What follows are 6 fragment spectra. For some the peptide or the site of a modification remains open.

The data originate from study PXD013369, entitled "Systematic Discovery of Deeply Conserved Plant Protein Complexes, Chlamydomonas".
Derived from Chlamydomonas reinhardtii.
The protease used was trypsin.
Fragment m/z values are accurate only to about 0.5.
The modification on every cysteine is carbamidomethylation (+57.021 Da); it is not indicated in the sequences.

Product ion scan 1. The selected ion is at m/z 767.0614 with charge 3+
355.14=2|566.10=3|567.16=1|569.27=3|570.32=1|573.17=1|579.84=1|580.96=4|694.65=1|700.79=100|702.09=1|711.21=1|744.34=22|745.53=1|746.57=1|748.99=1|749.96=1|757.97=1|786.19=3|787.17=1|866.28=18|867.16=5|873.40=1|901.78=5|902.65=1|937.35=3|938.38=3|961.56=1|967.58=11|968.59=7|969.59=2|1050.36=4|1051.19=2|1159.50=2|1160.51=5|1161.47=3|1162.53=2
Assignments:
569.27: b6
570.32: b6 isotope
700.79: y23^3
866.28: y19^2 or b20^2
937.35: y21^2
1050.36: y23^2
Best hit: AEPEAAPAAAAAPAAAAEAEAPKPR (90%)

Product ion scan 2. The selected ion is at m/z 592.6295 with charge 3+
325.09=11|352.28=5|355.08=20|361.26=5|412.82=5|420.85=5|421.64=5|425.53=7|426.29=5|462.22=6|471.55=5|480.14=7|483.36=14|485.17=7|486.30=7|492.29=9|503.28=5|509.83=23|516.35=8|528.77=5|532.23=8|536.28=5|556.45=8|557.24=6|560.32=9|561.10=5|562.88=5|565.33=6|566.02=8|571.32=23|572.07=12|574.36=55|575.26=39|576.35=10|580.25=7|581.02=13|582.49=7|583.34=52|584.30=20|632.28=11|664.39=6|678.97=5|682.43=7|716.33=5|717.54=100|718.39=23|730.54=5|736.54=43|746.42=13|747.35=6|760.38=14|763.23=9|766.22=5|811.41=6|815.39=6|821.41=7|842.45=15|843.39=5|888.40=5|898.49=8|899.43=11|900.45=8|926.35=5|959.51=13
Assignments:
483.36: b8^2
492.29: b4
583.34: y10-18^2
664.39: y6
811.41: y7
815.39: b14^2
926.35: y8
Best hit: RVHVTQEDFEM[Oxidation]AVAK (65%)

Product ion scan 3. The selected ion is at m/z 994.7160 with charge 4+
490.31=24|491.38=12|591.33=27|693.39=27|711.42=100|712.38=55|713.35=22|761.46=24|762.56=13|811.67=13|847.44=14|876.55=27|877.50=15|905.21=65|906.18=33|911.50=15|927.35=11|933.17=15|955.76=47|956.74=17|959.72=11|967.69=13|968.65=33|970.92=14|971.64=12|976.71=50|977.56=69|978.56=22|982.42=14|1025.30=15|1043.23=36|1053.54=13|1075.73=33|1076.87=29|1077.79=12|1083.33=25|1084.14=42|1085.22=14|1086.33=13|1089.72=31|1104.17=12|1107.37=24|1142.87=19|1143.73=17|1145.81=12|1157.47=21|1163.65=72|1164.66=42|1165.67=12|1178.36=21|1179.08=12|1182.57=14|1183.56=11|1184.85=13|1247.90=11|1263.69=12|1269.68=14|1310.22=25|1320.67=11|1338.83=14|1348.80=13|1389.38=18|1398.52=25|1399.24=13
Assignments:
490.31: y4
591.33: y5
693.39: b7-18
711.42: b7
712.38: b7 isotope
761.46: y7
762.56: y7 isotope
876.55: y8
877.50: y8 isotope
905.21: y16^2
955.76: y17^2
977.56: y9
978.56: y9 isotope
1075.73: b22-18^2
1104.17: b23-18^2
1107.37: y20^2
1142.87: y21^2
1163.65: y10
1164.66: y10 isotope
1178.36: y22^2
1348.80: b27-18^2
Best hit: MTPQPGVPPEECGAAVAAESSTGTWTTVWTDGLTSLDR (90%)

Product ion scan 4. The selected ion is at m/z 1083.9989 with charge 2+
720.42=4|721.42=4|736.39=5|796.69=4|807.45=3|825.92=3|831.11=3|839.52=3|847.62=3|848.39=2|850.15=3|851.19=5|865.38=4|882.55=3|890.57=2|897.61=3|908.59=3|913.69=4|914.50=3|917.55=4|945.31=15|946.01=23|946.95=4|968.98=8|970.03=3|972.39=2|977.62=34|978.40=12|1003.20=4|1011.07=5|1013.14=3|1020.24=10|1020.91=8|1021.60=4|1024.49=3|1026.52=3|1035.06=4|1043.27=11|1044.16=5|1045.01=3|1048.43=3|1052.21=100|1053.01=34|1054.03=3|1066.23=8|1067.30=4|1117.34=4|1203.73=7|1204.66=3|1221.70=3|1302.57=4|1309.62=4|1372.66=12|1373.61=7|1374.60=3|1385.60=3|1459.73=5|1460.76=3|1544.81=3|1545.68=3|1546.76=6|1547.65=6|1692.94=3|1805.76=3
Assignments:
736.39: y6
865.38: y7
977.62: y16^2
1302.57: b11
1372.66: y11
1373.61: y11 isotope
1459.73: y12
1460.76: y12 isotope
1544.81: b13
1545.68: b13 isotope
1546.76: y13
1547.65: y13 isotope
Best hit: VNPYM[Oxidation]SSPCHIELM[Oxidation]ISEK (99%)

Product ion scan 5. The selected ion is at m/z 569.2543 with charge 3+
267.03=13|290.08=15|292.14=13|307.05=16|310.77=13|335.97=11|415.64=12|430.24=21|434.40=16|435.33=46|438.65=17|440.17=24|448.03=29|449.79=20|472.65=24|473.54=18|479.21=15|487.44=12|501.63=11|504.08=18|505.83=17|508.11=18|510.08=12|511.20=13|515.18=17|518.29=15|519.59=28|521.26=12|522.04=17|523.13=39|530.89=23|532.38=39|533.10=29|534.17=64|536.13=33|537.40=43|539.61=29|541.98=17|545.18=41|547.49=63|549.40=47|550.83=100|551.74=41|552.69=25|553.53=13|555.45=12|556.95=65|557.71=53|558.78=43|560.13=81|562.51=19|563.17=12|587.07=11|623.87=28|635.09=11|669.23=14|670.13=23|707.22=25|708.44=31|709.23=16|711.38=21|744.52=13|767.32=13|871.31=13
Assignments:
501.63: b15^2
532.38: y5
623.87: y15^2
Best hit: SGSGGGGGGGDGGAATATAANR (35%)

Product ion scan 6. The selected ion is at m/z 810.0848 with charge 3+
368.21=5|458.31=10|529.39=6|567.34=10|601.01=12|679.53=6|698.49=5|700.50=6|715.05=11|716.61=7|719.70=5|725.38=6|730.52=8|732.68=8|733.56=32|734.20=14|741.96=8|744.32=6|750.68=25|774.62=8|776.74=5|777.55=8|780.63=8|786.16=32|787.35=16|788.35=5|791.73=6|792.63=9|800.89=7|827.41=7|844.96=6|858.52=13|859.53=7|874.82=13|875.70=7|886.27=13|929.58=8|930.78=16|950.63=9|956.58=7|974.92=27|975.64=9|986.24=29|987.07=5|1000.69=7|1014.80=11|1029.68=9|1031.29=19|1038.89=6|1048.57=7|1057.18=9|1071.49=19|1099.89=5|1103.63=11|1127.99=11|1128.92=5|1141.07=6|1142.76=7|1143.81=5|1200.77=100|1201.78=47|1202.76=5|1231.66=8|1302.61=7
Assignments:
458.31: y4
529.39: y5
679.53: b18^2
715.05: b19^2
750.68: b20^2
786.16: b21^2
858.52: y8
859.53: y8 isotope
886.27: b23^2
929.58: y9
950.63: b24^2
975.64: y23^2
986.24: b25^2
1000.69: y10
1014.80: b26^2
1071.49: y11
1127.99: b28^2
1142.76: y12
1143.81: y12 isotope
Best hit: GAHGGVGGPGGPASGLGAAAAAEEAGLLR (90%)